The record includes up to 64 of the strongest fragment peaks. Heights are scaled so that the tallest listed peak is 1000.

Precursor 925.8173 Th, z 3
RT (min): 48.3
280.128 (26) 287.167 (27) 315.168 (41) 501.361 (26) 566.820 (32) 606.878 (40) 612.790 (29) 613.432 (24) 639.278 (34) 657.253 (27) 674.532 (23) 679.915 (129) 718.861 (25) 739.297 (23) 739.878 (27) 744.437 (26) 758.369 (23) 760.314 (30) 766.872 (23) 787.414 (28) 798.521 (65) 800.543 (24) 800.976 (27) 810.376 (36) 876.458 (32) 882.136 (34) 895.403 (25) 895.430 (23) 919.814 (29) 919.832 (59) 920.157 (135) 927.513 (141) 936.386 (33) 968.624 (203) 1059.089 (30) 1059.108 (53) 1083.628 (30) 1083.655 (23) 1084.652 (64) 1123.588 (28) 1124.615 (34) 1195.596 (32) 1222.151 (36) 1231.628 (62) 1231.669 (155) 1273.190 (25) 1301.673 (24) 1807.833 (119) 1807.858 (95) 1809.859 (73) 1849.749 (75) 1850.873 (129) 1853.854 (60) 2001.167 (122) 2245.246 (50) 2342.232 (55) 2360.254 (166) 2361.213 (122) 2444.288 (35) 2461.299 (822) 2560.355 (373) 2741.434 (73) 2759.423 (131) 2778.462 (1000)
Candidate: NTVTDEDGNKTIEFKN(deam)GIGQLLLVR
Assignment confidence: 99%
Elemental formula: C120H199N33O42 | Monoisotopic mass: 2774.4450 Da | Precursor error: -5.4 ppm | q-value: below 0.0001 | Taxon: Chryseobacterium nematophagum | Stretches of unproven order: N1-T2, E6-D7, G8-T11, F14-K15, G17-I18, G19-Q20, L21-R25
Assigned peaks: 613.432 y5, 798.521 y7, 968.624 y9, 1083.655 y10, 679.915 y12^2, 744.437 y13^2, 800.976 y14^2, 2001.167 y18, 2245.246 y20, 2360.254 y21, 2461.299 y22, 2560.355 y23, 315.168 b3, 1807.833 b16, 2342.232 y21-H2O, 2444.288 y22-NH3, 1222.151 y22-H2O^2, 895.403 b16-H2O^2, 287.167 a3, 919.814 precursor-H2O^3, 920.157 precursor-NH3^3

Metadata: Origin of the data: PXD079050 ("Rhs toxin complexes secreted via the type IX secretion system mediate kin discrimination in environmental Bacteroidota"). The biological material was derived from Chryseobacterium nematophagum. Experimental condition: material: culture supernatant (secreted proteins); genotype: wild type; time: overnight culture; extract: TCA precipitation. The digestion used trypsin. Instrument used: timsTOF HT.